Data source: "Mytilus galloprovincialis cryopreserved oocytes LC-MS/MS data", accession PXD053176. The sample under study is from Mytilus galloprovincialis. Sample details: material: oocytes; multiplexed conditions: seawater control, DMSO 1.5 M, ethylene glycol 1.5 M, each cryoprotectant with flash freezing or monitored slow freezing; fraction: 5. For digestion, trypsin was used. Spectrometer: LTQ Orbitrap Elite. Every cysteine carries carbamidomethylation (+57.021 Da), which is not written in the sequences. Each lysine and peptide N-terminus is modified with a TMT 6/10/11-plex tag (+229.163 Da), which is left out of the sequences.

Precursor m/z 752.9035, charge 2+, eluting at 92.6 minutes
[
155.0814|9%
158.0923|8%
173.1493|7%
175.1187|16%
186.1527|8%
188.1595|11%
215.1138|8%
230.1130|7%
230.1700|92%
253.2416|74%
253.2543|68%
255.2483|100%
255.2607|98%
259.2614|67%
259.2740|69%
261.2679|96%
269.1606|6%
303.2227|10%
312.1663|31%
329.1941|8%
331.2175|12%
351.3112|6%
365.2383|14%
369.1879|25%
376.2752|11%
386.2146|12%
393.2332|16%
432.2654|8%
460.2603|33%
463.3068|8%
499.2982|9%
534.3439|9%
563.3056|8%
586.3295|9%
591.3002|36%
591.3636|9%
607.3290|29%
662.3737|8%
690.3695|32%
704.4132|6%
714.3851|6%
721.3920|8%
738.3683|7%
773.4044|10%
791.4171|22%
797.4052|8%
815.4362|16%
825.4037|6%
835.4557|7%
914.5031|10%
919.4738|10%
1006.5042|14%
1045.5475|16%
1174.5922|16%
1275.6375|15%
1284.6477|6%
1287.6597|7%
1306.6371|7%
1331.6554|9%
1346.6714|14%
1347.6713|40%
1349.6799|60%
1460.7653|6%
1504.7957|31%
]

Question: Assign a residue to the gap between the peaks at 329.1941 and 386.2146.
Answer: That is a gap of 57.0205, so it matches glycine (G) (residue mass 57.0215).

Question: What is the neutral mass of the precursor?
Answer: Applying (m/z − 1.00728) × 2 yields 1503.792 Da.

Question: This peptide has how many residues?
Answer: Length: 12 residues.

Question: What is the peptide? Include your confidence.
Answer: {"TEMVTQSLGPGR": "very strong, 99%"}

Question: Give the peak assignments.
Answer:
  175.1187 y1
  329.1941 y3
  386.2146 y4
  499.2982 y5
  586.3295 y6
  714.3851 y7
  815.4362 y8
  914.5031 y9
  1045.5475 y10
  1174.5922 y11
  331.2175 b1
  460.2603 b2
  591.3002 b3
  690.3695 b4
  791.4171 b5
  919.4738 b6
  1006.5042 b7
  158.0923 y1-NH3
  215.1138 y2-NH3
  312.1663 y3-NH3
  369.1879 y4-NH3
  773.4044 b5-H2O
  303.2227 a1
  432.2654 a2
  563.3056 a3
  662.3737 a4
  1504.7957 parent
  230.1700 whole tag
Apparently also in the isolation window: YVDMSM(ox)ASK, 2+, precursor 753.39. Ions: y1 376.2752, y2 463.3068, y3 534.3439, b3 607.3290, b4 738.3683, b5 825.4037